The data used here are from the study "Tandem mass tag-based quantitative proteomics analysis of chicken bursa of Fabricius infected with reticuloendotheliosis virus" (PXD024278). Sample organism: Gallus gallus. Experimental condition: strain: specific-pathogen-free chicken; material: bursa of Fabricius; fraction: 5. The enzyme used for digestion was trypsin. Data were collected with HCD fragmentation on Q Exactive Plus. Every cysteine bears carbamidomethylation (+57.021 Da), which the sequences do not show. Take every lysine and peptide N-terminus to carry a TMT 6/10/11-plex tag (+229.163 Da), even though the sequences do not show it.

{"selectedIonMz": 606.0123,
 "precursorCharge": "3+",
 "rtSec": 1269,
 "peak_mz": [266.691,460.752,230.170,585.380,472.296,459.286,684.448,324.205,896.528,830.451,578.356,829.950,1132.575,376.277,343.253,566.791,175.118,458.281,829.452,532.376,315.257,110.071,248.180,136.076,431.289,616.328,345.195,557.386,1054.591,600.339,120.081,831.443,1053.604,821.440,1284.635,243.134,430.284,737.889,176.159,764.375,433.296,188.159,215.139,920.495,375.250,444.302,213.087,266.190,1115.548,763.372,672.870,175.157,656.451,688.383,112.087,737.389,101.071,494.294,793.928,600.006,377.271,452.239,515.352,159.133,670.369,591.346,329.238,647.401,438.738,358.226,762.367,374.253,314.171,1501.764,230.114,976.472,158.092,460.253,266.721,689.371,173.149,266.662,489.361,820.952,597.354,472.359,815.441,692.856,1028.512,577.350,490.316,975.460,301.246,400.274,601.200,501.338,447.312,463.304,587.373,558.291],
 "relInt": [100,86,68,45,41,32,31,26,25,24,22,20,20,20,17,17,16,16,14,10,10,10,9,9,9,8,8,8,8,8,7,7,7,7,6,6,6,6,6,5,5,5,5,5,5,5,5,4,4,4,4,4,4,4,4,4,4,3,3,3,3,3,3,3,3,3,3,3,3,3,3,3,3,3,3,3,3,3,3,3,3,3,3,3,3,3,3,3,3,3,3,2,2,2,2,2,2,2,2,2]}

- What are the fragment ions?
  175.12 [y(1)], 532.38 [y(2)], 266.69 [y(2) 2+], 647.40 [y(3)], 324.21 [y(3) 2+], 920.50 [y(6)], 460.75 [y(6) 2+], 1132.58 [y(8)], 566.79 [y(8) 2+], 616.33 [y(9) 2+], 672.87 [y(10) 2+], 737.39 [y(11) 2+], 343.25 [b(1)], 472.30 [b(2)], 585.38 [b(3)], 684.45 [b(4)], 896.53 [b(6)], 1054.59 [b(8)], 158.09 [y(1)-NH3], 515.35 [y(2)-NH3], 452.24 [y(6)-NH3 2+], 1115.55 [y(8)-NH3], 315.26 [a(1)], 444.30 [a(2)], 557.39 [a(3)], 656.45 [a(4)], 600.01 [precursor-H2O 3+], 600.34 [precursor-NH3 3+], 213.09 [internal PD], 215.14 [internal EI-CO], 243.13 [internal EI], 112.09 [R-NH3 immonium], 230.17 [cleaved tag], 737.89 [y(11) 2+ iso1]

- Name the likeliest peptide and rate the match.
  1. LEIVPDGTDDKR: 0.99

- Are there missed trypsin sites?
  1 missed, following K11.

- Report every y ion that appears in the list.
  y1, y2, y3, y6, y8, y9, y10 and y11.